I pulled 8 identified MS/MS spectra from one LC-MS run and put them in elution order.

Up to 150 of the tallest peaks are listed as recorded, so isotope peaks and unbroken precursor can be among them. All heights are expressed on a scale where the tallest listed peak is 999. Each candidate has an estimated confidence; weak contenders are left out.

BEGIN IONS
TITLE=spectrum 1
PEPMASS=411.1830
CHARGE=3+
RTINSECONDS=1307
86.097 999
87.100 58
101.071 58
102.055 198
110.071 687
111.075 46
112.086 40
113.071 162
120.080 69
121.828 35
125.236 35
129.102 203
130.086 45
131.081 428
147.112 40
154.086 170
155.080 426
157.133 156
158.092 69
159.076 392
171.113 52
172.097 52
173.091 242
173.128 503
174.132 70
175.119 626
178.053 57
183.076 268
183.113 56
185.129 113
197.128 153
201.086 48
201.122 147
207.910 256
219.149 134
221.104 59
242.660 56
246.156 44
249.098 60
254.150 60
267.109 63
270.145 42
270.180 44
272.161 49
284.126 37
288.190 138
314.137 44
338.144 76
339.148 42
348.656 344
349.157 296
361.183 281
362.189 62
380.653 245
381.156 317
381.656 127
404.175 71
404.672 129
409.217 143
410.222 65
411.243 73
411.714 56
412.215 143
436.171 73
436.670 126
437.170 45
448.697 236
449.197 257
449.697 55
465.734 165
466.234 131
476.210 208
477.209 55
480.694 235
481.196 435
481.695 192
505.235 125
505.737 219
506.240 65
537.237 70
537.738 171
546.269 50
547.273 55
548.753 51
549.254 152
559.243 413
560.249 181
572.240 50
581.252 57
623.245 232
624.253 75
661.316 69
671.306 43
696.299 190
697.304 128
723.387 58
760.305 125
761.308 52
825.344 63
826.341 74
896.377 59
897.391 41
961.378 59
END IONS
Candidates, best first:
1. ASLAEHM(ox)DADR (confidence 99%)
Calculated mass: 1230.5299 Da
Precursor error: -2.2 ppm
Explained intensity: 48%
Cleavages seen: 7 of 10
From protein: Aminopeptidase N (RAM_34975, A0A9R0P384)
Assigned peaks:
86.097,imm(L/I)
87.100,imm(L/I) iso1
102.055,imm(E)
110.071,imm(H)
111.075,imm(H) iso1
112.086,imm(R-NH3)
131.081,a2
158.092,y1-NH3
159.076,b2
175.119,y1
254.150,b3-H2O
272.161,b3
338.144,internal-AEH
348.656,y6-CH4SO^2+
349.157,y6-CH4SO^2+ iso1
361.183,y3
362.189,y3 iso1
380.653,y6^2+
436.171,y7-H2O^2+
448.697,y8-CH4SO^2+
449.197,y8-CH4SO^2+ iso1
449.697,y8-CH4SO^2+ iso2
476.210,y4
477.209,y4 iso1
480.694,y8^2+
505.235,y9-CH4SO^2+
537.237,y9^2+
559.243,y5-CH4SO
560.249,y5-CH4SO iso1
572.240,y10-NH3^2+
623.245,y5
624.253,y5 iso1
760.305,y6
761.308,y6 iso1
825.344,y7-CH4SO

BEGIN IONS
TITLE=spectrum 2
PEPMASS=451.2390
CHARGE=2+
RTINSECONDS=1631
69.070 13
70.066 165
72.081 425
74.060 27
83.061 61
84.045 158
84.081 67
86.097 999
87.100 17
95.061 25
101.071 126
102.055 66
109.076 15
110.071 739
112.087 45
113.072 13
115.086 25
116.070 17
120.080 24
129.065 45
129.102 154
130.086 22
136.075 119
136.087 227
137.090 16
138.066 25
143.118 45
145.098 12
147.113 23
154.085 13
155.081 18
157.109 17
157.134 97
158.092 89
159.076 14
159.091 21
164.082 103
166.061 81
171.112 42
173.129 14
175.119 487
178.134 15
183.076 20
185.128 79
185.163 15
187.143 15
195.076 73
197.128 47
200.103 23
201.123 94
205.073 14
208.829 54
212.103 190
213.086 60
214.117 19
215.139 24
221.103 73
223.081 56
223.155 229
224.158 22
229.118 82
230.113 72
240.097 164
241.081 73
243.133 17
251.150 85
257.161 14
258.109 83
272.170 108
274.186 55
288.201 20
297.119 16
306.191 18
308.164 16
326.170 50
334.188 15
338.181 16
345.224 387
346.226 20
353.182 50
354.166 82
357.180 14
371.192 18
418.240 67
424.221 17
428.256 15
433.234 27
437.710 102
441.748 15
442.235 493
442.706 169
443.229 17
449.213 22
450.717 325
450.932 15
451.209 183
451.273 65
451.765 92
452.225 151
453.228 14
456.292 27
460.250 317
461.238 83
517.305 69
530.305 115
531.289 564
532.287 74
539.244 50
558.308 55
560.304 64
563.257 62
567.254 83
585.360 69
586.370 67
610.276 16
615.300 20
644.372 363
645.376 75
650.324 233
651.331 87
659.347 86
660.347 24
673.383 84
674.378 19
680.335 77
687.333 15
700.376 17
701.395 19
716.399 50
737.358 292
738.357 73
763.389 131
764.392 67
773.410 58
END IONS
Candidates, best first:
1. QEIADAVR (confidence 99%)
Calculated mass: 900.4665 Da
Precursor error: -3.4 ppm
Explained intensity: 42%
Cleavages seen: 7 of 7
From protein: Isoprenyl transferase (RAM_41485, A0A9R0UD71)
Assigned peaks:
72.081,imm(V)
84.045,imm(E-H2O)
86.097,imm(L/I)
87.100,imm(L/I) iso1
101.071,a1
102.055,imm(E)
112.087,imm(R-NH3)
143.118,internal-AV-CO
157.109,y1-H2O
157.134,internal-IA-CO
158.092,y1-NH3
171.112,internal-AV
175.119,y1
185.128,internal-IA
215.139,internal-EI-CO
230.113,a2
240.097,b2-H2O
241.081,b2-NH3
243.133,internal-EI
257.161,y2-NH3
258.109,b2
274.186,y2
345.224,y3
346.226,y3 iso1
353.182,b3-H2O
354.166,b3-NH3
371.192,b3
424.221,b4-H2O
443.229,y4-NH3
460.250,y4
531.289,y5
532.287,y5 iso1
539.244,b5-H2O
610.276,b6-H2O
644.372,y6
645.376,y6 iso1
773.410,y7

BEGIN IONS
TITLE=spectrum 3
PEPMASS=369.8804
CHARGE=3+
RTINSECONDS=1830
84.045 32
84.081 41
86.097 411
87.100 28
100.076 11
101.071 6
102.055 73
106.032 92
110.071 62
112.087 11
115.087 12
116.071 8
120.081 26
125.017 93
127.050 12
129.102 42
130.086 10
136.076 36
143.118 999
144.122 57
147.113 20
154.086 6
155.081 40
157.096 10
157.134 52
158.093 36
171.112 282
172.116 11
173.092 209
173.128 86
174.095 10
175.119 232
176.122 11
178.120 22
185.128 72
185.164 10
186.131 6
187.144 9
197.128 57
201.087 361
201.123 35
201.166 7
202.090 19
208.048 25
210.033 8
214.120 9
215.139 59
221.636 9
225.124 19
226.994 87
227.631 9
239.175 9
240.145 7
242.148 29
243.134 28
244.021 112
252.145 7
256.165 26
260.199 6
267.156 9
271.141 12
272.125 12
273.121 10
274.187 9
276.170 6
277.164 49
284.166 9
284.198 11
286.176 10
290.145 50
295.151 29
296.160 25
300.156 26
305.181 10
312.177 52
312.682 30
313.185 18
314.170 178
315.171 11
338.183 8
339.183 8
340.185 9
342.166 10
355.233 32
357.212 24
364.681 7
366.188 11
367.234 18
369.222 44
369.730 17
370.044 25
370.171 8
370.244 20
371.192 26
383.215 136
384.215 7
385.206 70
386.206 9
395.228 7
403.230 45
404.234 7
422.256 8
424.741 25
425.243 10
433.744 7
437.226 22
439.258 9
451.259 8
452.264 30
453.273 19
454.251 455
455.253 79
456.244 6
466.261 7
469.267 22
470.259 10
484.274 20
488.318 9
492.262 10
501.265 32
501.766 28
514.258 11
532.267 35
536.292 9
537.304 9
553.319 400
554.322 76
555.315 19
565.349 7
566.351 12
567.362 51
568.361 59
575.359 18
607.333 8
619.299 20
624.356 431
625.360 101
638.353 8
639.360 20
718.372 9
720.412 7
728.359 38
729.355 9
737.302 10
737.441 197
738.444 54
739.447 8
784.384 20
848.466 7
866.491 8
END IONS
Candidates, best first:
1. AVAELAVAAHR (confidence 99%)
Calculated mass: 1106.6196 Da
Precursor error: -0.2 ppm
Explained intensity: 75%
Cleavages seen: 9 of 10
From protein: D-alanine--D-alanine ligase (ddl, A0A9R0PF04)
Assigned peaks:
84.045,imm(E-H2O)
86.097,imm(L/I)
87.100,imm(L/I) iso1
102.055,imm(E)
110.071,imm(H)
112.087,imm(R-NH3)
143.118,a2
144.122,a2 iso1
157.134,internal-LA-CO
158.093,y1-NH3
171.112,b2
172.116,b2 iso1
173.092,internal-AE-CO
174.095,internal-AE-CO iso1
175.119,y1
176.122,y1 iso1
185.128,internal-LA
186.131,internal-LA iso1
201.087,internal-AE
202.090,internal-AE iso1
215.139,internal-EL-CO
225.124,internal-EL-H2O
227.631,y4^2+
242.148,b3
243.134,internal-EL
277.164,y5^2+
284.198,internal-LAV
295.151,y2-NH3
296.160,internal-AEL-H2O
300.156,internal-VAE
312.177,y2
312.682,y6^2+
313.185,internal-AVAA
314.170,internal-AEL
315.171,internal-AEL iso1
355.233,internal-LAVA
366.188,y3-NH3
383.215,y3
384.215,y3 iso1
385.206,internal-AELA
386.206,internal-AELA iso1
424.741,y8-H2O^2+
425.243,y8-H2O^2+ iso1
433.744,y8^2+
437.226,y4-NH3
454.251,y4
455.253,y4 iso1
466.261,b5-H2O
469.267,y9^2+
484.274,b5
536.292,y5-NH3
537.304,b6-H2O
553.319,y5
554.322,y5 iso1
555.315,b6
607.333,y6-NH3
624.356,y6
625.360,y6 iso1
720.412,y7-NH3
737.441,y7
738.444,y7 iso1
739.447,y7 iso2
848.466,y8-H2O

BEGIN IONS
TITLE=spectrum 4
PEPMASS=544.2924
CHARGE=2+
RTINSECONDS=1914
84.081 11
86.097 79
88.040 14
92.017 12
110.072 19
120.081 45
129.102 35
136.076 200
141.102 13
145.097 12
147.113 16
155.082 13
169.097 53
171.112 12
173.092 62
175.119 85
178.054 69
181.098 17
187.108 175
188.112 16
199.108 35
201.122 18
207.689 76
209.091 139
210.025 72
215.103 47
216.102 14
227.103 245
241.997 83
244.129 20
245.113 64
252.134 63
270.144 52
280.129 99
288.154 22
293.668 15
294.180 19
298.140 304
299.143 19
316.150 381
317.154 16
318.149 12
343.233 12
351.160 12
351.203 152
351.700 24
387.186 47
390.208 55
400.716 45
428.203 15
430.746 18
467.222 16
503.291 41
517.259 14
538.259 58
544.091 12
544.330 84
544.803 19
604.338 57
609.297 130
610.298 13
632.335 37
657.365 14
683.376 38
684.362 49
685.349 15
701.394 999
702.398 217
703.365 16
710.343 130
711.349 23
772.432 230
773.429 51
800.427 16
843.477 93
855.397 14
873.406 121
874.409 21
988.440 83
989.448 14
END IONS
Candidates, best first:
1. (ac)-TTAAPTISQR (confidence 99%)
Calculated mass: 1086.5669 Da
Precursor error: +3.0 ppm
Explained intensity: 63%
Cleavages seen: 7 of 9
From protein: cytochrome-c oxidase (RAM_11205, A0A9R0NU96)
Assigned peaks:
86.097,imm(L/I)
141.102,internal-AP-CO
145.097,internal-TA-CO
155.082,internal-TA-H2O
169.097,internal-AP
171.112,internal-PT-CO
173.092,internal-TA
175.119,y1
181.098,internal-PT-H2O
199.108,internal-PT
201.122,internal-IS
227.103,b2-H2O
244.129,internal-TAA
245.113,b2
252.134,internal-APT-H2O
270.144,internal-APT
288.154,a3
293.668,y5-H2O^2+
298.140,b3-H2O
299.143,b3-H2O iso1
316.150,b3
317.154,b3 iso1
351.203,y6^2+
387.186,b4
390.208,y3
503.291,y4
604.338,y5
683.376,y6-H2O
684.362,y6-NH3
701.394,y6
702.398,y6 iso1
772.432,y7
773.429,y7 iso1
843.477,y8
Probable co-eluting peptide: VDYTAAYER [z=2] - b2 215.103, y3 467.222, y4 538.259, y5 609.297, y6 710.343, y7 873.406, y8 988.440

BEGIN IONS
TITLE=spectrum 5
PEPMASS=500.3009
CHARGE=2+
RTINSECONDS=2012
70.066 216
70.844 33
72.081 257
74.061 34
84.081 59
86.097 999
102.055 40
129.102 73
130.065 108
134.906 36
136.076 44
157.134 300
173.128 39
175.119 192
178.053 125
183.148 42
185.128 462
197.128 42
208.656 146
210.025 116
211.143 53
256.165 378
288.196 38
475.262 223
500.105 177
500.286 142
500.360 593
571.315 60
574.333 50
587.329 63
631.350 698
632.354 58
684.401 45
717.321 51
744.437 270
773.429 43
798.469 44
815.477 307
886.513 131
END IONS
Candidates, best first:
1. IAALGVSAAAR (confidence 99%)
Calculated mass: 998.5873 Da
Precursor error: -0.0 ppm
Explained intensity: 64%
Cleavages seen: 7 of 10
From protein: LuxR family transcriptional regulator fused with ATPase domain (RAM_12580, A0A9R0U7V4)
Assigned peaks:
72.081,imm(V)
86.097,imm(L/I)
157.134,a2
175.119,y1
185.128,b2
256.165,b3
475.262,y5
574.333,y6
631.350,y7
632.354,y7 iso1
744.437,y8
815.477,y9
886.513,y10

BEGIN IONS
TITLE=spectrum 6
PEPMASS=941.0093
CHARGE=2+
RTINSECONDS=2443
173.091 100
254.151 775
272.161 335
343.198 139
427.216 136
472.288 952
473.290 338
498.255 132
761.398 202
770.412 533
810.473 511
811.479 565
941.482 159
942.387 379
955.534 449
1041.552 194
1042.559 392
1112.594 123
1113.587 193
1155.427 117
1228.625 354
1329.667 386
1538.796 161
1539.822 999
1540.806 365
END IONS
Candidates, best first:
1. ATVAPLTDASGSPAAVPTVR (confidence 90%)
Calculated mass: 1880.0003 Da
Precursor error: +2.0 ppm
Explained intensity: 46%
Cleavages seen: 7 of 19
From protein: DNA recombination protein RmuC (RAM_41375, A0A9R0P5R3)
Assigned peaks:
173.091,b2
254.151,b3-H2O
272.161,b3
343.198,b4
427.216,internal-PLTD
472.288,y4
473.290,y4 iso1
498.255,internal-PLTDA
761.398,y16-NH3^2+
810.473,y8
1041.552,y11
1112.594,y12
1538.796,y16

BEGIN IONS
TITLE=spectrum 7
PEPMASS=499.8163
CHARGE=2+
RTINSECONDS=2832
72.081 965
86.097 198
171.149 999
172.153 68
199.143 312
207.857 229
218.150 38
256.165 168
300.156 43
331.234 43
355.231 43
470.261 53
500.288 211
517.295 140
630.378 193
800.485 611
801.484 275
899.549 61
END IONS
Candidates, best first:
1. VVGLLADLAK (confidence 99%)
Calculated mass: 997.6172 Da
Precursor error: +0.9 ppm
Explained intensity: 89%
Cleavages seen: 7 of 9
From protein: Diaminopimelate decarboxylase (lysA, A0A9R0P5C7)
Assigned peaks:
72.081,imm(V)
86.097,imm(L/I)
171.149,a2
172.153,a2 iso1
199.143,b2
218.150,y2
256.165,b3
300.156,internal-LAD
331.234,y3
355.231,internal-GLLA
517.295,y5
630.378,y6
800.485,y8
801.484,y8 iso1
899.549,y9

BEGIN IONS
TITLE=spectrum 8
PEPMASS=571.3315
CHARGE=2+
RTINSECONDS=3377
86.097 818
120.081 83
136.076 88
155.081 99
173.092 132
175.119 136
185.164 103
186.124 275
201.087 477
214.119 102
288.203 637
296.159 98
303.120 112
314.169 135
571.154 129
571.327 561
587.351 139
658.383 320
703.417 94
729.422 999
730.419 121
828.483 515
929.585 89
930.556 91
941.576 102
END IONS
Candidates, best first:
1. EALVAAALDLR (confidence 99%)
Calculated mass: 1140.6503 Da
Precursor error: -1.6 ppm
Explained intensity: 82%
Cleavages seen: 7 of 10
From protein: Lipopolysaccharide biosynthesis protein RfbH (RAM_03260, A0A9R0U623)
Assigned peaks:
86.097,imm(L/I)
173.092,a2
175.119,y1
201.087,b2
214.119,internal-AAA
288.203,y2
296.159,b3-H2O
314.169,b3
571.327,parent^2+
587.351,y5
658.383,y6
729.422,y7
730.419,y7 iso1
828.483,y8
941.576,y9

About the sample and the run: Sample species: Amycolatopsis mediterranei S699. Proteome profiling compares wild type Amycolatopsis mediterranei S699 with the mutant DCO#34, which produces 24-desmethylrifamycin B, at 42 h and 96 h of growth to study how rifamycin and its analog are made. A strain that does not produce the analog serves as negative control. The sample: material: cells. Proteolytic enzyme: trypsin. Mass spectrometer used: Q Exactive.